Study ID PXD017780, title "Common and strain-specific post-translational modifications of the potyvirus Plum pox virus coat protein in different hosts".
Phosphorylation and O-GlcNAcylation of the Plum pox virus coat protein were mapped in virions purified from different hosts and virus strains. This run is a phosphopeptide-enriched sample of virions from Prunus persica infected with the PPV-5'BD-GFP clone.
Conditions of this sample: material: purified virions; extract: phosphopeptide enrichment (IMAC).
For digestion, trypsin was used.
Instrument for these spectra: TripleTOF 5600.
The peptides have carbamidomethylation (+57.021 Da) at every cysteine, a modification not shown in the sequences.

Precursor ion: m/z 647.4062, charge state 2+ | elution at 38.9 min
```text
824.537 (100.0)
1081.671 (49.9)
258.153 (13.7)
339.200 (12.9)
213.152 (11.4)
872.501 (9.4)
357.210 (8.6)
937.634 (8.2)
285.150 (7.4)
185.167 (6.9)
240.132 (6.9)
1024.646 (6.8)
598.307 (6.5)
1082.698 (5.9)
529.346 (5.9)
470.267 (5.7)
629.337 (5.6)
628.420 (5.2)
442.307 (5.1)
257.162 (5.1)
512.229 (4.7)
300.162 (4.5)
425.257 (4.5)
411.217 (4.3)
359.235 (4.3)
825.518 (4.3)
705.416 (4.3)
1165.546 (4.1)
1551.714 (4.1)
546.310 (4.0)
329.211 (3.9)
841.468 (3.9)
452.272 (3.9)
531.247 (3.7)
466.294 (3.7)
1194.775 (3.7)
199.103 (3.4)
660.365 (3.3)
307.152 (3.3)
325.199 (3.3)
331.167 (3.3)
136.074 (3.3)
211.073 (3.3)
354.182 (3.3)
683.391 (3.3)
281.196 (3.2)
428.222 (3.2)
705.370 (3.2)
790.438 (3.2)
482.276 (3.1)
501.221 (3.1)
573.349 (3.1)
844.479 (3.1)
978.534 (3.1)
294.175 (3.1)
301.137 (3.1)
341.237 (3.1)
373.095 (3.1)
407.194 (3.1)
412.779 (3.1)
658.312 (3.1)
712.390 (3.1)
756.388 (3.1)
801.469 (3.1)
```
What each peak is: 185.167 [a2+], 339.200 [b4-H2O+], 357.210 [b4+], 359.235 [y3+], 412.779 [y8++], 529.346 [y5+], 628.420 [y6+], 824.537 [y8+], 937.634 [y9+], 1024.646 [y10+], 1081.671 [y11+], 1194.775 [y12+]
Possible sequences:
1. VIGSLPVVGLIAR 0.90
Mods: none
Monoisotopic mass: 1292.8180 Da
Mass error: -15.6 ppm
Residues whose order the peaks leave open: P6-V7, G9-L10, I11-R13